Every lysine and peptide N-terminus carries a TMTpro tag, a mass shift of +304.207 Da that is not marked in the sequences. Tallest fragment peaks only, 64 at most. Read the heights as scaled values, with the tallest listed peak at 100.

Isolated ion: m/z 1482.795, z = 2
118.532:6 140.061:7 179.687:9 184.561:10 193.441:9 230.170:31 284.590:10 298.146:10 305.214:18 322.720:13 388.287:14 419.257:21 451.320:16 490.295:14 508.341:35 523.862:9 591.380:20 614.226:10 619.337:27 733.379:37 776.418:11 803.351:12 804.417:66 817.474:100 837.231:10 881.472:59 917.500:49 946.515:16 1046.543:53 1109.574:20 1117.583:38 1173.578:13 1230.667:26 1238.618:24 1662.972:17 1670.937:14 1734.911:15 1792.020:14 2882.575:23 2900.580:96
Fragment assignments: 305.214 [intact tag], 419.257 [b1], 451.320 [y1], 490.295 [b2], 508.341 [y2], 591.380 [y3-64], 619.337 [b3], 733.379 [b4], 776.418 [a5], 804.417 [b5], 817.474 [y5-64], 881.472 [y5], 917.500 [b6], 946.515 [y6-64], 1046.543 [b7], 1109.574 [y7-64], 1117.583 [b8], 1173.578 [y7], 1230.667 [b9], 1238.618 [y8-64], 1662.972 [b10], 1734.911 [y9], 1792.020 [b11]
Proposed peptide: NAENAIEALKEYEPEM[Oxidation]GK, very high
Elemental formula: C111[13C]21H213N25[15N]6O42S
Share of listed intensity explained: 71%
Backbone bonds with an ion: 14 of 17
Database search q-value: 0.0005
Measured neutral mass: 2963.575 Da

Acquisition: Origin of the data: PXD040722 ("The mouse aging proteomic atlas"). The sample was obtained from Mus musculus. Experimental condition: strain: C57BL/6J; genotype: wild type; mixed in run: ages 6, 15, 24 and 30 months. Protease for the digest: trypsin. The data come from Orbitrap Fusion Lumos.